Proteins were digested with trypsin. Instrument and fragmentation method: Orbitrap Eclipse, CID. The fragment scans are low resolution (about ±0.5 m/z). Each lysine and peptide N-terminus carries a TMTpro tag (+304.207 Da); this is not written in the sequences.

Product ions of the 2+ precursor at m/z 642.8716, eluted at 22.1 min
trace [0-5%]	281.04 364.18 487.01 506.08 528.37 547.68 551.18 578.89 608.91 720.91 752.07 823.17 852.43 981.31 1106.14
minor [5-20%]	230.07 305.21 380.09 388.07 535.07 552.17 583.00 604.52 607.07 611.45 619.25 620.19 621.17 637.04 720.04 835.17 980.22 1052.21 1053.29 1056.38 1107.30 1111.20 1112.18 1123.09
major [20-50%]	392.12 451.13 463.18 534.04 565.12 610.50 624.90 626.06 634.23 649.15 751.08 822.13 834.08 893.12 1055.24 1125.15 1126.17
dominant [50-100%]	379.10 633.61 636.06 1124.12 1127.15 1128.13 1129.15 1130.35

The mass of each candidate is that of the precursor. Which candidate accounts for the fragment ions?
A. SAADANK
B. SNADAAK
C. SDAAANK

A, i.e. SAADANK. Match counts for b and y ions: 12 for A, 5 for B and 8 for C.

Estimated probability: 0.99
Peak annotations: y1 +K at 451.13, y2 +N at 565.12, y3 +A at 636.06, y4 +D at 751.08, y5 +A at 822.13, y6 +A at 893.12, b1 +S at 392.12, b2 +A at 463.18, b3 +A at 534.04, b4 +D at 649.15, b5 +A at 720.04, b6 +N at 834.08, y3-NH3 at 619.25, a1 at 364.18, a3 at 506.08, precursor-H2O++ at 633.61, b3 13C at 535.07, y3 13C at 637.04, b5 13C at 720.91, y4 13C at 752.07, y5 13C at 823.17